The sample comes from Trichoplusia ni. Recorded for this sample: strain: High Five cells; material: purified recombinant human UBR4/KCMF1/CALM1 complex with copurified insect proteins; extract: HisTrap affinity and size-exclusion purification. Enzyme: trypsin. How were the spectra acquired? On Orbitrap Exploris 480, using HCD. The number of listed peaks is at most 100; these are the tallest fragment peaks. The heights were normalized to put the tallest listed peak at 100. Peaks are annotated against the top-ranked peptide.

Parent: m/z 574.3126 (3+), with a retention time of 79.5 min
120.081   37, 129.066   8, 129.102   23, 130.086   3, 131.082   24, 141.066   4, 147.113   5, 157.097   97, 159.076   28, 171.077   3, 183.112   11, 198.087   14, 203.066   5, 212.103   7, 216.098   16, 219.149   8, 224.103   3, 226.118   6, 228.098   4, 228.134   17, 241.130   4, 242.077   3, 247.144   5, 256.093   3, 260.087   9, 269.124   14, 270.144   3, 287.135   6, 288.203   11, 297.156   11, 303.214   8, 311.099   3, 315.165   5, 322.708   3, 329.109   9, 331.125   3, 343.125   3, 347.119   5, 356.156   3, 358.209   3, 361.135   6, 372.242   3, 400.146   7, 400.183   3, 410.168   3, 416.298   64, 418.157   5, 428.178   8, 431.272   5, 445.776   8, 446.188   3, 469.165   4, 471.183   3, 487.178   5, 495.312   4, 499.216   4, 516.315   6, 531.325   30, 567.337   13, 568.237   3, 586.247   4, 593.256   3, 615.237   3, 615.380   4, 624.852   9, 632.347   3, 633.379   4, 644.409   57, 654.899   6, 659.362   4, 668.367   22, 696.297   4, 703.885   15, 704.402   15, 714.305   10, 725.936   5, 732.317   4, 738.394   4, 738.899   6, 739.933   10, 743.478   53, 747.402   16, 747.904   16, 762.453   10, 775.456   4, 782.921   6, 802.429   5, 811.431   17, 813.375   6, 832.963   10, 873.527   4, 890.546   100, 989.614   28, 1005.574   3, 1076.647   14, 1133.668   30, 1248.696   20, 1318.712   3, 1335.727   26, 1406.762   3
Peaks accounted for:
147.113,y1 +K
303.214,y2 +R
416.298,y3 +L
531.325,y4 +D
644.409,y5 +L
322.708,y5^2
743.478,y6 +V
372.242,y6^2
890.546,y7 +F
445.776,y7^2
989.614,y8 +V
495.312,y8^2
1076.647,y9 +S
1133.668,y10 +G
567.337,y10^2
1248.696,y11 +D
624.852,y11^2
1335.727,y12 +S
668.367,y12^2
1406.762,y13 +A
703.885,y13^2
747.402,y14^2 +S
782.921,y15^2 +A
811.431,y16^2 +G
157.097,b2 +VG
228.134,b3 +A
315.165,b4 +S
732.317,b9
130.086,y1-NH3
873.527,y7-NH3
1318.712,y12-NH3
659.362,y12-H2O^2
738.394,y14-H2O^2
802.429,y16-H2O^2
297.156,b4-H2O
714.305,b9-H2O
813.375,b10-H2O
129.102,a2
129.066,internal GA
131.082,internal AS-CO
141.066,internal AS-H2O
159.076,internal AS
198.087,internal GAS-H2O
203.066,internal SD
216.098,internal GAS
219.149,internal VF-CO
242.077,internal SDG-H2O
247.144,internal VF
260.087,internal SDG
287.135,internal GASA
331.125,internal ASDG
347.119,internal SDGS
361.135,internal SASD
120.081,immonium F
738.899,y14-H2O^2 iso1
747.904,y14^2 iso1
Sequence: VGASASDGSVFVLDLRK
Reliability: almost certain
PTMs: none
Elemental formula: C75H125N21O25
Backbone bonds with an ion: 16 of 16
Taxon: Trichoplusia ni
Precursor neutral mass: 1719.916 Da
Residues the ladder does not order: none